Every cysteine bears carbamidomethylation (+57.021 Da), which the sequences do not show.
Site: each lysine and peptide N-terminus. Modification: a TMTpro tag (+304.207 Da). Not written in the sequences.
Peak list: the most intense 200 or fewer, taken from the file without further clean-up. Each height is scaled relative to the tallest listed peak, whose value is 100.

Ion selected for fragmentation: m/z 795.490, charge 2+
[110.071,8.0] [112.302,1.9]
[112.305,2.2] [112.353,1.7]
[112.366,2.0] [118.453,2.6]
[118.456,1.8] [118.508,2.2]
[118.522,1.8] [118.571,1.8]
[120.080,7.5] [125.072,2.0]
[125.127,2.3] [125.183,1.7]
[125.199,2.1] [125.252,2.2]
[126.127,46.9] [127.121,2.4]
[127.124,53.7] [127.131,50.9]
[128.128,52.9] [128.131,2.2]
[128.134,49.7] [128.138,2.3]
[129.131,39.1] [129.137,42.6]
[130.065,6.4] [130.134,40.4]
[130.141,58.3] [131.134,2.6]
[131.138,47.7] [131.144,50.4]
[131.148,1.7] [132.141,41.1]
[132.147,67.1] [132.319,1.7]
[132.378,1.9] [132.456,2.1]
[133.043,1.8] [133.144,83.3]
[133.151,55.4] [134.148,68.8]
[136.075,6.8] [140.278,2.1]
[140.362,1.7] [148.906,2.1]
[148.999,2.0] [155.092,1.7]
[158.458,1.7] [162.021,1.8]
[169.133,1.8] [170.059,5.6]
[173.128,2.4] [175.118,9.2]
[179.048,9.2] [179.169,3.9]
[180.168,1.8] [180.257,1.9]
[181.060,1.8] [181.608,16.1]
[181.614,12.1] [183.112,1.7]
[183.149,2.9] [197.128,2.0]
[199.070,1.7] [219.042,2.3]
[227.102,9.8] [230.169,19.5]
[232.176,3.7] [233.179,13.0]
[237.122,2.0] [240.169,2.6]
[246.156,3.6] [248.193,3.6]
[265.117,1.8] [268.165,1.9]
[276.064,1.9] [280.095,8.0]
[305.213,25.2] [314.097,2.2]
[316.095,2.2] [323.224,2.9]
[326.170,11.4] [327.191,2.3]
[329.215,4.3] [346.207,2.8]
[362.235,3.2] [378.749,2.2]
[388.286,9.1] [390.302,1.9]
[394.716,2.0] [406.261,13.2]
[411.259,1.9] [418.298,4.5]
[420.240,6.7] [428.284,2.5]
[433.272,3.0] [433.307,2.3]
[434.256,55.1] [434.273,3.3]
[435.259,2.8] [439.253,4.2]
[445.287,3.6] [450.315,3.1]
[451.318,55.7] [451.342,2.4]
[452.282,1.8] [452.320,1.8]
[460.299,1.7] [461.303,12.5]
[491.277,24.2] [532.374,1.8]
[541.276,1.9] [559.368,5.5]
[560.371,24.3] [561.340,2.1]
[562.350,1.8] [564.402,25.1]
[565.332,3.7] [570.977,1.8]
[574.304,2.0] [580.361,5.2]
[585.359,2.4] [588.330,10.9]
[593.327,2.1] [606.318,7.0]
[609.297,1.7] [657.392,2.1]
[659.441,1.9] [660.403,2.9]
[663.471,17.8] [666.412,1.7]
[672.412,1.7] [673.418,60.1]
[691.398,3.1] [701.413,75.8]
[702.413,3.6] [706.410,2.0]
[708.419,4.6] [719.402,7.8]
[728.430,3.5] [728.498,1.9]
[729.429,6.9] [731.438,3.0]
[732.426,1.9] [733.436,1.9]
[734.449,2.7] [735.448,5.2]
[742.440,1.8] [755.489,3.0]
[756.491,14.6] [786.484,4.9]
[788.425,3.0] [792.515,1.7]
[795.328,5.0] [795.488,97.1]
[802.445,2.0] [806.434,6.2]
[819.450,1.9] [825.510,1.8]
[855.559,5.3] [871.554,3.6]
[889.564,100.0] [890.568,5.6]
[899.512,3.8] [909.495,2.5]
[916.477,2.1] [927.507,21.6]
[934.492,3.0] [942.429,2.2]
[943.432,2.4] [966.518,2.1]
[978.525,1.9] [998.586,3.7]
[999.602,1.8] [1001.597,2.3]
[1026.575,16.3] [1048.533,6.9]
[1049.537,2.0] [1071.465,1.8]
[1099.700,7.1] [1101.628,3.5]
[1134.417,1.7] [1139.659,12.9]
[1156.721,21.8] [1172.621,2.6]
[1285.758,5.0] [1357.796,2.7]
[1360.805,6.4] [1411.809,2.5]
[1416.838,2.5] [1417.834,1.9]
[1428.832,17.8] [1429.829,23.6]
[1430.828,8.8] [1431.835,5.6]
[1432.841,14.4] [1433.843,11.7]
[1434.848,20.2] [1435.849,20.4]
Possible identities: {"EGPIPEVLK": "99%"}
PTMs: only the fixed ones
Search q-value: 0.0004
Protein match: Cathepsin D (CTSD, P07339)
Residues: 64-72
Species: Homo sapiens
Cleavage: one end was not made by the enzyme
Order not shown by the fragments: none
Annotated peaks:
- y5, 889.564
- parent^2, 795.488
- tag reporter, 133.144
- b4, 701.413
- tag reporter, 134.148
- tag reporter, 132.147
- a4, 673.418
- tag reporter, 130.141
- y1, 451.318
- tag reporter, 133.151
- b1, 434.256
- tag reporter, 127.124
- tag reporter, 128.128
- tag reporter, 127.131
- tag reporter, 131.144
- tag reporter, 128.134
- tag reporter, 131.138
- tag reporter, 126.127
- tag reporter, 129.137
- tag reporter, 132.141
- tag reporter, 130.134
- tag reporter, 129.131
- whole tag, 305.213
- y2, 564.402
- b2, 491.277
- y8, 1156.721
- b6, 927.507
- y3, 663.471
- b7, 1026.575
- a1, 406.261
- b8, 1139.659
- int(PEV), 326.170
- b3, 588.330
- int(PE), 227.102
- y7, 1099.700
- y5+i, 890.568
- parent-18^2, 786.484
- int(IPEV), 439.253
- a6, 899.512
- a7, 998.586
- y5^2, 445.287
- b4+i, 702.413
- y5-18, 871.554
- b1+i, 435.259
- tag reporter, 131.134
- b6-18, 909.495
- tag reporter, 127.121
- y1-18, 433.307
- tag reporter, 128.138
- tag reporter, 128.131
- int(GPI), 268.165
- y1+i, 452.320
- tag reporter, 131.148
- y4, 792.515

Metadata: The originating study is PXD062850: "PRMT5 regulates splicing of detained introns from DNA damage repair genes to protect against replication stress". Taxon: Homo sapiens. The sample: material: Merkel cell carcinoma cells. Peptides were generated by digestion with trypsin. These are HCD spectra acquired on Orbitrap Eclipse.